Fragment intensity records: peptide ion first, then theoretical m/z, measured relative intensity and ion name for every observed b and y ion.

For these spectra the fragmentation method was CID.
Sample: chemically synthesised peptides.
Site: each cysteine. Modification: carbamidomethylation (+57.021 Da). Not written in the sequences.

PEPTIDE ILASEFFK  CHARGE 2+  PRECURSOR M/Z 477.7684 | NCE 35
147.113   28 y1; 227.175   2496 b2; 294.181   54 y2; 298.213   254 b3; 329.166   3 y5(2+); 364.684   26 y6(2+);
385.245   48 b4; 421.226   115 y7(2+); 441.250   82 y3; 514.287   34 b5; 570.292   131 y4; 657.324   877 y5;
661.356   40 b6; 728.361   10000 y6; 808.424   76 b7; 841.445   703 y7

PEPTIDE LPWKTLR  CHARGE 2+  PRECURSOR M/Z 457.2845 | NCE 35
175.119   189 y1; 211.144   299 b2; 259.176   17 y4(2+); 263.163   4 b4(2+); 288.203   123 y2; 352.216   1703 y5(2+);
389.251   1120 y3; 397.223   275 b3; 400.742   10000 y6(2+); 517.346   1399 y4; 525.318   181 b4; 626.366   30 b5;
703.425   2163 y5; 739.450   94 b6; 800.478   439 y6

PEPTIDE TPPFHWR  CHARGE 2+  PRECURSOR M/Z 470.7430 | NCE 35
175.119   299 y1; 199.108   1884 b2; 290.648   5 b5(2+); 296.160   237 b3; 323.166   85 y4(2+); 361.198   847 y2;
371.693   7295 y5(2+); 383.687   222 b6(2+); 420.219   6973 y6(2+); 443.229   901 b4; 498.257   874 y3; 580.288   369 b5;
645.326   757 y4; 742.378   10000 y5; 766.367   219 b6; 839.431   48 y6

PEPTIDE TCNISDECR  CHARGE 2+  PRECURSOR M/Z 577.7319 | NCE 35
175.119   231 y1; 262.086   3989 b2; 290.113   67 y4(2+); 335.150   2161 y2; 376.129   2612 b3; 390.171   372 y6(2+);
464.192   2944 y3; 489.213   4932 b4; 527.208   1405 y8(2+); 666.251   10000 y5; 691.272   943 b6; 779.335   4106 y6;
820.314   471 b7; 893.378   8325 y7; 980.345   246 b8; 1053.409   104 y8

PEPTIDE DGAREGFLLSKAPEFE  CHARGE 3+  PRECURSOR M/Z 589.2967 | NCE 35
173.056   17 b2; 244.093   45 b3; 265.122   14 b5(2+); 293.633   3 b6(2+); 295.129   1530 y2; 367.167   261 b7(2+);
400.194   328 b4; 404.198   219 y7(2+); 423.709   2837 b8(2+); 424.171   2837 y3; 460.740   2585 y8(2+); 480.251   4475 b9(2+);
517.282   676 y9(2+); 521.224   2563 y4; 523.767   1736 b10(2+); 529.237   114 b5; 592.261   29 y5; 619.327   53 y11(2+);
623.333   5278 b12(2+); 671.859   179 b13(2+); 683.848   26 y12(2+); 720.356   1536 y6; 733.326   1177 b7; 736.381   7310 b14(2+);
761.899   184 y13(2+); 797.417   62 y14(2+); 807.388   6030 y7; 809.915   10000 b15(2+); 825.928   18 y15(2+); 846.410   3154 b8;
920.472   1577 y8; 959.495   1329 b9; 1033.556   77 y9; 1046.526   1108 b10; 1174.621   9 b11; 1245.659   5 b12

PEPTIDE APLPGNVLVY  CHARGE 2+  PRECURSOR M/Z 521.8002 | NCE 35
169.097   86 b2; 182.081   3538 y1; 281.150   878 y2; 282.181   433 b3; 379.234   83 b4; 394.234   679 y3;
436.255   129 b5; 493.302   1427 y4; 550.298   207 b6; 607.345   107 y5; 649.367   948 b7; 664.366   39 y6;
761.419   669 y7; 762.451   2300 b8; 861.519   10000 b9